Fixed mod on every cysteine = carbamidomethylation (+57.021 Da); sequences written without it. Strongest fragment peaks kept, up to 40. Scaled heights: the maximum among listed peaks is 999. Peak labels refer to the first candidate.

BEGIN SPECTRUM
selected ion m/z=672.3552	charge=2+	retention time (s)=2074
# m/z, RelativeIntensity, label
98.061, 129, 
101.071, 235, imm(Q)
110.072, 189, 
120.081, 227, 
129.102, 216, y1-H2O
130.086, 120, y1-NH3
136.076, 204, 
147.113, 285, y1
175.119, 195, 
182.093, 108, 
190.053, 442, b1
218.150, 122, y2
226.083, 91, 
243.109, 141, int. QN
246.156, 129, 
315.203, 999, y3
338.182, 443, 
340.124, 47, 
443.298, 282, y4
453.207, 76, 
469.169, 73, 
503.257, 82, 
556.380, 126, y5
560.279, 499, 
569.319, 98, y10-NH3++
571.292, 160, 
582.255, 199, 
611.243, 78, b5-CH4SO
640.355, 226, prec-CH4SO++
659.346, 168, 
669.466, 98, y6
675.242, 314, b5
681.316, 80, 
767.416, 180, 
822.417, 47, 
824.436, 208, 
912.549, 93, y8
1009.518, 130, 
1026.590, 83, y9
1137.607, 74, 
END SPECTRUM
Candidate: (+42.01)-M(+15.99)QNNEIIKPAK
Conf.: 0.99
Mods: acetylation on the N-terminus and oxidation on M1
Elemental formula: C57H98N16O19S
Monoisotopic mass: 1342.6915 Da
Protein: Myb/SANT-like DNA-binding domain-containing protein 3 (MSANTD3, Q96H12)
Location: 1-11
Species: Homo sapiens
Observed mass: 1342.696 Da

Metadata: Species: Homo sapiens. Conditions of this sample: strain: COLO320. Enzyme used for proteolysis: trypsin. Precursor fragmentation: HCD.